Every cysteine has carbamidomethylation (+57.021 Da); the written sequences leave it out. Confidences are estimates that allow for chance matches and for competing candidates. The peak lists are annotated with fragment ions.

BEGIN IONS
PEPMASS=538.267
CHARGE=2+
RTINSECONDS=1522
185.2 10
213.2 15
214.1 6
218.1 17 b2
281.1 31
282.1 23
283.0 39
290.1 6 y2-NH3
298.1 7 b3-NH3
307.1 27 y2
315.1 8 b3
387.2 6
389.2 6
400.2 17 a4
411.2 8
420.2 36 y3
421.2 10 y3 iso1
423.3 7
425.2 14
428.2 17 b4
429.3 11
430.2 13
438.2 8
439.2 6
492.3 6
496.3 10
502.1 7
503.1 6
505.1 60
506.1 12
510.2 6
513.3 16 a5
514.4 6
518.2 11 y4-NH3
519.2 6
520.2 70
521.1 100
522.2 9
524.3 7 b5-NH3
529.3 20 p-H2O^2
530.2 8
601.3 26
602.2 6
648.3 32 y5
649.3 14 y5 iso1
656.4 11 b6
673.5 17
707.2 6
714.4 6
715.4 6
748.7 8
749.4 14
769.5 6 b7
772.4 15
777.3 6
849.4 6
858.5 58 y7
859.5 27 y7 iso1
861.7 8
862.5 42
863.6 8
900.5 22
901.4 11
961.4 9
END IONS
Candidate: CGPLIDLCK
Est. probability: 98%
Not ruled out: none
Modifications: only the fixed ones
Theoretical neutral mass: 1074.5202 Da
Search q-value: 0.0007
Protein: Threonine--tRNA ligase 2, cytoplasmic (TARS3, A2RTX5)
Species: Homo sapiens
Precursor neutral mass: 1074.519 Da
Order not fixed by the main ion series: C1-G2, I5-D6, C8-K9

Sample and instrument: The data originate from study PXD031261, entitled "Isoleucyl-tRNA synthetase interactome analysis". Taxonomy: Homo sapiens. Conditions of this sample: strain: HEK293T; material: cells; extract: anti-Flag affinity purification eluate, in-gel tryptic digest. The proteins were cleaved with trypsin. The peptide ions were fragmented by CID; the mass spectrometer was Orbitrap Fusion Lumos. Fragments were measured at unit resolution, so match them within 0.5 m/z.